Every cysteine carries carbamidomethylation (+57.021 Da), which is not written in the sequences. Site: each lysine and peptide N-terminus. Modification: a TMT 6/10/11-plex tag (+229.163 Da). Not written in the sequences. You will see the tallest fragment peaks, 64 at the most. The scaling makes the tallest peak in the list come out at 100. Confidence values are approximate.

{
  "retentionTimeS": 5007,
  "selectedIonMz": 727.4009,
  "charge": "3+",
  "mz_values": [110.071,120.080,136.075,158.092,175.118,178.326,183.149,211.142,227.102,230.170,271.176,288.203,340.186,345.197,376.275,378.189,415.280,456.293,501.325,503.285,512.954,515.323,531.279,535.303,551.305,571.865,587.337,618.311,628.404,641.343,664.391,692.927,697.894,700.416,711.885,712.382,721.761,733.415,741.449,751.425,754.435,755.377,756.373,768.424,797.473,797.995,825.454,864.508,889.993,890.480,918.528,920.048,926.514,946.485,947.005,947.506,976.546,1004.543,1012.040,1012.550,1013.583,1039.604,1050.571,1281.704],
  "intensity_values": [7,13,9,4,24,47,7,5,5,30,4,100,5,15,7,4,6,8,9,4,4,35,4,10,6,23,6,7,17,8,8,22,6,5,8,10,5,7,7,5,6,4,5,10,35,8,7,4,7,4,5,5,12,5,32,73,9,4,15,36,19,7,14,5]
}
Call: DWSHYFKIIEDLR - 99%
Elemental formula: C97[13C]8H156N22[15N]2O26
Calculated monoisotopic mass: 2179.1832 Da
Precursor error: -1.1 ppm
Matched intensity: 44%
Cleavages seen: 8 of 12
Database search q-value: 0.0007
Source protein: Keratin, type I cytoskeletal 18 (KRT18, P05783)
Organism: Homo sapiens
Precursor neutral mass: 2179.181 Da
Stretches of unproven order: Y5-K7, I9-D11
Fragment annotation: 288.20: y2, 947.51: b11++ isotope, 947.01: b11++, 230.17: cleaved tag, 175.12: y1, 345.20: b1, 120.08: imm. F, 712.38: b7++ isotope, 768.42: b8++, 136.08: imm. Y, 711.89: b7++, 618.31: b3, 110.07: imm. H, 825.45: y11++, 531.28: b2, 755.38: b4, 271.18: y2-NH3, 378.19: b4++, 158.09: y1-NH3, 503.29: a2
Probably co-isolated: LKEAELLEPLMPAIR (3+), giving 456.29: y4, 587.34: y5, 700.42: y6, 797.47: y7, 926.51: y8, 1039.60: y9

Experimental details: The sample under study is from Homo sapiens. The sample: material: cultured cells. Protease used: trypsin. Fragmentation by HCD; spectra measured on Orbitrap Fusion Lumos.